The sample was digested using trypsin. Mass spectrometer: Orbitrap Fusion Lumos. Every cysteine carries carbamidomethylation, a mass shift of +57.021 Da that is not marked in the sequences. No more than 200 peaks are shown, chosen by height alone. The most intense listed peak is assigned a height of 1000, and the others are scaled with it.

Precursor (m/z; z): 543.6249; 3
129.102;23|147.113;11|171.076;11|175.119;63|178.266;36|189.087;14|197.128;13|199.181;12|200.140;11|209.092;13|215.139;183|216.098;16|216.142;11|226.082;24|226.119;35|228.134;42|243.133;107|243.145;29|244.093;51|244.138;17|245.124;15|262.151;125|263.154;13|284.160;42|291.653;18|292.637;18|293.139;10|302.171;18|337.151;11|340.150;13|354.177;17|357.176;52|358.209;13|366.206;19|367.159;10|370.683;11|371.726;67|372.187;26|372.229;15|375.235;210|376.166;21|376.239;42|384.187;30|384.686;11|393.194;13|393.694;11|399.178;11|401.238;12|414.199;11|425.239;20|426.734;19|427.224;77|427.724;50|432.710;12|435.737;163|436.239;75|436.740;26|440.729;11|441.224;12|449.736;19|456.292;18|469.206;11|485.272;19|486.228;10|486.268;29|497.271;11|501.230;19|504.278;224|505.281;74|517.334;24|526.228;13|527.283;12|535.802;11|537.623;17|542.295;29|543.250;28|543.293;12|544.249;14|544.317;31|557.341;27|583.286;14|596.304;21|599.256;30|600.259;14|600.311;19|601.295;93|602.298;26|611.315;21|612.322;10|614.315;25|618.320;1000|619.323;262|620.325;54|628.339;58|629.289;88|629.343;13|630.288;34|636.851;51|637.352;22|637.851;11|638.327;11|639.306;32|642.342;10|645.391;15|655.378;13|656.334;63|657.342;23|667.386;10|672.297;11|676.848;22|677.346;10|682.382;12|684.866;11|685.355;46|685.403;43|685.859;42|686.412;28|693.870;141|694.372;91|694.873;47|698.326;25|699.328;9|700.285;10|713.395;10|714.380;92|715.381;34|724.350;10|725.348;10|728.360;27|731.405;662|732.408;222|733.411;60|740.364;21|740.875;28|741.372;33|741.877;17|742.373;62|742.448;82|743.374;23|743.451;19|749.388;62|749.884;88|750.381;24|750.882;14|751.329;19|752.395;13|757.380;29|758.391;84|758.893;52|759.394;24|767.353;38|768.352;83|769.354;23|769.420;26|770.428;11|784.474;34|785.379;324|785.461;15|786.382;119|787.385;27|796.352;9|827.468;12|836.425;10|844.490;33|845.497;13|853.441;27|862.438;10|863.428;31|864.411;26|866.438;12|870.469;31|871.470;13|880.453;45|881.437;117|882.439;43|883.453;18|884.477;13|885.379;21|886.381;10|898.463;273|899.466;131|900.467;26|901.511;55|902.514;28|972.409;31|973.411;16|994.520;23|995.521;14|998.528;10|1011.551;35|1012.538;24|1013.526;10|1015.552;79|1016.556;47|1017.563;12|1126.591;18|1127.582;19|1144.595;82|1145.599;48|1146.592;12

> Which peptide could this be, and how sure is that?
LENKENGLLNEISR [secure]

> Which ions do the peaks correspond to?
175.119 y1; 200.140 internal LN-CO; 215.139 a2; 216.098 internal EN-CO; 216.142 a2 13C; 226.082 internal EN-H2O; 228.134 internal LN; 243.133 b2; 243.145 internal NK; 244.093 internal EN; 244.138 b2 13C; 245.124 y2-NH3; 262.151 y2; 263.154 y2 13C; 340.150 b3-NH3; 354.177 internal ENK-H2O; 357.176 b3; 358.209 y3-NH3; 366.206 y6++; 372.187 internal ENK; 375.235 y3; 376.239 y3 13C; 384.187 b7-H2O++; 384.686 b7-H2O++ 13C; 393.194 b7++; 393.694 b7++ 13C; 414.199 internal ENGL; 440.729 b8-H2O++; 441.224 b8-NH3++; 449.736 b8++; 485.272 b4; 486.228 internal NKEN; 486.268 y4-H2O; 497.271 b9-H2O++; 501.230 internal ENKE; 504.278 y4; 505.281 y4 13C; 537.623 precursor-H2O+++; 596.304 b5-H2O; 600.311 y5-H2O; 601.295 y5-NH3; 602.298 y5-NH3 13C; 614.315 b5; 618.320 y5; 619.323 y5 13C; 620.325 y5 13C2; 628.339 y11-NH3++; 636.851 y11++; 637.352 y11++ 13C; 637.851 y11++ 13C2; 684.866 y12-H2O++; 685.355 y12-NH3++; 685.859 y12-NH3++ 13C; 693.870 y12++; 694.372 y12++ 13C; 694.873 y12++ 13C2; 713.395 y6-H2O; 714.380 y6-NH3; 715.381 y6-NH3 13C; 728.360 b6; 731.405 y6; 732.408 y6 13C; 733.411 y6 13C2; 749.388 y13-H2O++; 749.884 y13-NH3++; 750.381 y13-NH3++ 13C; 750.882 y13-NH3++ 13C2; 757.380 a7; 758.391 y13++; 758.893 y13++ 13C; 759.394 y13++ 13C2; 768.352 b7-NH3; 769.354 b7-NH3 13C; 785.379 b7; 786.382 b7 13C; 787.385 b7 13C2; 827.468 y7-NH3; 844.490 y7; 845.497 y7 13C; 870.469 a8; 871.470 a8 13C; 880.453 b8-H2O; 881.437 b8-NH3; 882.439 b8-NH3 13C; 884.477 y8-NH3; 898.463 b8; 899.466 b8 13C; 900.467 b8 13C2; 901.511 y8; 902.514 y8 13C; 994.520 b9-NH3; 995.521 b9-NH3 13C; 998.528 y9-NH3; 1011.551 b9; 1015.552 y9; 1016.556 y9 13C; 1017.563 y9 13C2; 1126.591 y10-H2O; 1144.595 y10; 1145.599 y10 13C

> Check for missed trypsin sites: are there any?
Uncut after K4; total 1.

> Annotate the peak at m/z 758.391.
The annotation at m/z 758.391 is y13++, which stands for the last 13 residues (ENKENGLLNEISR), charge 2+.